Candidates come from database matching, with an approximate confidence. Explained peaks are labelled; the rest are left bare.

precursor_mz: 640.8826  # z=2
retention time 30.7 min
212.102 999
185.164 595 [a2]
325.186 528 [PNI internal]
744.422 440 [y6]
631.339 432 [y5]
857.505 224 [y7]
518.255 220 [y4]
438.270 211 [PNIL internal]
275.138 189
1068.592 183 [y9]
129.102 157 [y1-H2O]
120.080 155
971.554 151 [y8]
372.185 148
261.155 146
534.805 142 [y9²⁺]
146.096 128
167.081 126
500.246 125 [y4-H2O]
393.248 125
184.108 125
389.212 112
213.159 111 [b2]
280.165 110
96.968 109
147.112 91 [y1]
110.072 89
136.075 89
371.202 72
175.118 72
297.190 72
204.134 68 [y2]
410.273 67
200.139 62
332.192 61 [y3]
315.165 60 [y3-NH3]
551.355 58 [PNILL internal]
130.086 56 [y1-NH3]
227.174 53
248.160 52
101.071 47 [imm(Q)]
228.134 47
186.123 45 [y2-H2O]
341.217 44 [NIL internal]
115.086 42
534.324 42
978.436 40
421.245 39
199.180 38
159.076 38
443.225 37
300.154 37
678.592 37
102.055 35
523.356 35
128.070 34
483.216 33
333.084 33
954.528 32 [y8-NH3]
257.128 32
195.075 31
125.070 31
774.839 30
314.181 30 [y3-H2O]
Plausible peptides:
1. IVPNILLE[+57.0215]QGK | likely

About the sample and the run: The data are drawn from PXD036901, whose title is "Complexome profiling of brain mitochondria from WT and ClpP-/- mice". Source organism: Mus musculus. Conditions of this sample: run type: fraction series; material: brain mitochondria; genotype: Clpp knockout; extract: digitonin-solubilised mitochondrial complexes. Digestion was done with trypsin. MS instrument: Q Exactive | fragmentation: HCD.